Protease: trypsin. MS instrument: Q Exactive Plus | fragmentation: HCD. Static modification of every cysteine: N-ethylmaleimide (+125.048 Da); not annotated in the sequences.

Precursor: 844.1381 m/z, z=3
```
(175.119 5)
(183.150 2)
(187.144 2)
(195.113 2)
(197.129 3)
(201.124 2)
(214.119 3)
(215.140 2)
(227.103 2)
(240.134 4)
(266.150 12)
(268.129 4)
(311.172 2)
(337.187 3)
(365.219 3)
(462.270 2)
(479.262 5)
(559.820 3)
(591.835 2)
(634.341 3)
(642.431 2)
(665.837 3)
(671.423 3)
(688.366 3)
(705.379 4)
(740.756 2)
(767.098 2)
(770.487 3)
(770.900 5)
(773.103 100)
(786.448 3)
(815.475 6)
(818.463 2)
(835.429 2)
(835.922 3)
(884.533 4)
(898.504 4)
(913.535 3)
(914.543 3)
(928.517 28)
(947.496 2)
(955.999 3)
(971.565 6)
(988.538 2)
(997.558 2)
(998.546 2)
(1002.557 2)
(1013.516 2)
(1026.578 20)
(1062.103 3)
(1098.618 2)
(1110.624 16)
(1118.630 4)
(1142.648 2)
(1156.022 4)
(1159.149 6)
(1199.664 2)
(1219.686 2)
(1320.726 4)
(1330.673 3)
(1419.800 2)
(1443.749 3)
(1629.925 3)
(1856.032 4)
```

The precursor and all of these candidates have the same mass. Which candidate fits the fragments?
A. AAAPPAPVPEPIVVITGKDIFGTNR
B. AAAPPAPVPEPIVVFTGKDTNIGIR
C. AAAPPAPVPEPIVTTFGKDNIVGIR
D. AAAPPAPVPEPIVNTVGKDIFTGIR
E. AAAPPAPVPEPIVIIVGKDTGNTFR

C

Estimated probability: 0.99
Explained peaks: 175.12 is y1, 214.12 is b3, 240.13 is int(AAP), 266.15 is int(APP), 311.17 is b4, 337.19 is int(AAPP), 365.22 is int(PAPV), 462.27 is int(PPAPV), 479.26 is b6, 559.82 is y10^2, 671.42 is y6, 773.10 is y22^3, 786.45 is y7, 815.48 is y15^2, 914.54 is y8, 928.52 is y17^2, 971.57 is y9, 1026.58 is y19^2, 1062.10 is y20^2, 1110.62 is y21^2, 1118.63 is y10, 1159.15 is y22^2, 1219.69 is y11, 1320.73 is y12, 1419.80 is y13, 1629.93 is y15, 1856.03 is y17
Likely interfering peptide: FPSDEDLNGAAVALLR/2 at m/z 844.44, with 642.43 is y6, 770.49 is y8, 884.53 is y9, 1443.75 is y14